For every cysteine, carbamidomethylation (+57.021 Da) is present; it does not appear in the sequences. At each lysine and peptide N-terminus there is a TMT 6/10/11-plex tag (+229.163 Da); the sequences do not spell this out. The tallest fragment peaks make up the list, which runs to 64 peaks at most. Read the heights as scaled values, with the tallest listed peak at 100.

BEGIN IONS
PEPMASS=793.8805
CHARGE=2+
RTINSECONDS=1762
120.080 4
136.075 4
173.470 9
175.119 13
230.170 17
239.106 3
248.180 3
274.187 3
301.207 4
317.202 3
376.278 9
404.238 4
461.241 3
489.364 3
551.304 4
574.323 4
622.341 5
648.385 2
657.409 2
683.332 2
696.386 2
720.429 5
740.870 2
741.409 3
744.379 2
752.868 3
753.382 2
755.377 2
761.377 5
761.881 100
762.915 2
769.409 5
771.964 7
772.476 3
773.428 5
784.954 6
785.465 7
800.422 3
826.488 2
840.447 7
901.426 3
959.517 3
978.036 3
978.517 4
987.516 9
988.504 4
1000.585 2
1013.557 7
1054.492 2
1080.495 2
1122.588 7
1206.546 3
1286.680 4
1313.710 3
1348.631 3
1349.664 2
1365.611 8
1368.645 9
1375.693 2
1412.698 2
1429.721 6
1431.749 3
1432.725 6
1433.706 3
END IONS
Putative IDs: {"SSFAFAFYM[Oxidation]DR": "secure, 99%"}
Modifications: oxidation on M9
Calculated monoisotopic mass: 1585.7438 Da
Intensity explained: 48%
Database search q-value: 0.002
Measured neutral mass: 1585.746 Da
Order taken from the database: Y8-D10
What each peak is:
- Imm-F, 120.080
- Imm-Y, 136.075
- y1, 175.119
- intact tag, 230.170
- b1, 317.202
- b2, 404.238
- b3, 551.304
- b4, 622.341
- precursor-64^2, 761.881
- b5, 769.409
- b6, 840.447
- y7-64, 901.426
- a7, 959.517
- b7, 987.516

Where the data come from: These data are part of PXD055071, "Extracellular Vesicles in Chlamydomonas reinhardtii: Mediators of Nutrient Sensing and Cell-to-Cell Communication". Species of origin: Chlamydomonas reinhardtii. Experimental condition: material: extracellular vesicles from culture medium. Protein cleavage by trypsin. Precursors were fragmented using HCD; instrument: Orbitrap Fusion.